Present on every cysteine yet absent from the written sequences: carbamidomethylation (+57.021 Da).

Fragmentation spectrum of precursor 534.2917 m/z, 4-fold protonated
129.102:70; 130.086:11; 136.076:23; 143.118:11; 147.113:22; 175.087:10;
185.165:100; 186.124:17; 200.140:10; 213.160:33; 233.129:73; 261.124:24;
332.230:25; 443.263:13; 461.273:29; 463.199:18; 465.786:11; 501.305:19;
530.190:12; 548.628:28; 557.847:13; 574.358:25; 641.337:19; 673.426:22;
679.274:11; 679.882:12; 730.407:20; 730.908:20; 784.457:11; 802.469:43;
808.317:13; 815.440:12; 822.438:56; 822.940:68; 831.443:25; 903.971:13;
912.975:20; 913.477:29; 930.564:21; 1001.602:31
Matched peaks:
147.113,y1 +K
332.230,y3 +GK
461.273,y4 +E
574.358,y5 +L
673.426,y6 +V
802.469,y7 +E
930.564,y8 +K
465.786,y8++
1001.602,y9 +A
501.305,y9++
557.847,y10++ +I
679.882,y12++ +DE
730.407,y13++ +T
831.443,y14++ +W[Oxidation]
912.975,y15++ +Y
641.337,y16+++ +P
213.160,b2 +VI
129.102,y1-H2O
130.086,y1-NH3
443.263,y4-H2O
784.457,y7-H2O
822.438,y14-H2O++
903.971,y15-H2O++
185.165,a2
186.124,GK internal
200.140,AK internal
233.129,PY-CO internal
261.124,PY internal
463.199,PYW[Oxidation] internal
679.274,PYW[Oxidation]TD internal
808.317,PYW[Oxidation]TDE internal
136.076,imm Y
730.908,y13++ isotope
822.940,y14-H2O++ isotope
913.477,y15++ isotope
Suggested sequence: VIPYW[Oxidation]TDEIAKEVLEGKK
P(correct): 0.99
Next best: n/a
Mods: oxidation on W5 | Precursor mass error: +0.9 ppm | Share of listed intensity explained: 93% | Bonds covered: 14 of 17

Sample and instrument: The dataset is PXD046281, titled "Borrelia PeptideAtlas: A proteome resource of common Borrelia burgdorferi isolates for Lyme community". Origin (species): Borreliella burgdorferi. The sample: run type: fraction series; strain: B31-5A4; extract: total proteome, high pH reversed-phase fractionation; fraction: fraction 8.